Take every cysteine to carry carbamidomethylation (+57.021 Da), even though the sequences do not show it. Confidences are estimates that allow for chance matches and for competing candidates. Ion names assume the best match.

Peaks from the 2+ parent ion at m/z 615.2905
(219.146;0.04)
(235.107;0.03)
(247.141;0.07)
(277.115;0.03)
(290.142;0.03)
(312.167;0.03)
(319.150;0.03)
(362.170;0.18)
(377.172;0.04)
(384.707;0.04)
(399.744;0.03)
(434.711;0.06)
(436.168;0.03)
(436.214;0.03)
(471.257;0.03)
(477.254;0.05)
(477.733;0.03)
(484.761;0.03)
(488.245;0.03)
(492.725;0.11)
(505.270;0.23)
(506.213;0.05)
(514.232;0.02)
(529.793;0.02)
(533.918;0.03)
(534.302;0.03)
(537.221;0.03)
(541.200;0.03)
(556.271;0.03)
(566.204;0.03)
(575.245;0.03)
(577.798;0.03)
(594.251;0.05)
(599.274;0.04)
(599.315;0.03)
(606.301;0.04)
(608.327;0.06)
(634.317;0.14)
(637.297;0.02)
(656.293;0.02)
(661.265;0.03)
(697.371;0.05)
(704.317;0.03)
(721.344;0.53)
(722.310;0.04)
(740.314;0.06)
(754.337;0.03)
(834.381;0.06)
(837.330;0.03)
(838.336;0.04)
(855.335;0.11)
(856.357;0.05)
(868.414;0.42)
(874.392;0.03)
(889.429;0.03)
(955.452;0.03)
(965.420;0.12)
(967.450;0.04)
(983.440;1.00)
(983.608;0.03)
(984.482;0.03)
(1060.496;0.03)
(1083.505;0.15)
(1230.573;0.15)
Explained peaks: y4 505.270, y5 634.317, y6 721.344, y7 868.414, y7 2+ 434.711, y8 983.440, b2 247.141, b3 362.170, y4-NH3 488.245, y6-NH3 704.317, a2 219.146, int. FS 235.107
Assignment: FVDFSESDRK
Chance of being right: 0.99
Close rivals: nothing close
Mods: none; Backbone bonds with an ion: 5 of 9; Protein: Proline-rich extensin-like protein EPR1 isoform X4 (LOC109071344, A0A9Q9YV34); Protein positions: 591-600; Residues whose order the peaks leave open: F1-V2, S7-K10

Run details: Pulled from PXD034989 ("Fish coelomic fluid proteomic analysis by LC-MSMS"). The protease used was trypsin. Measured on timsTOF Pro.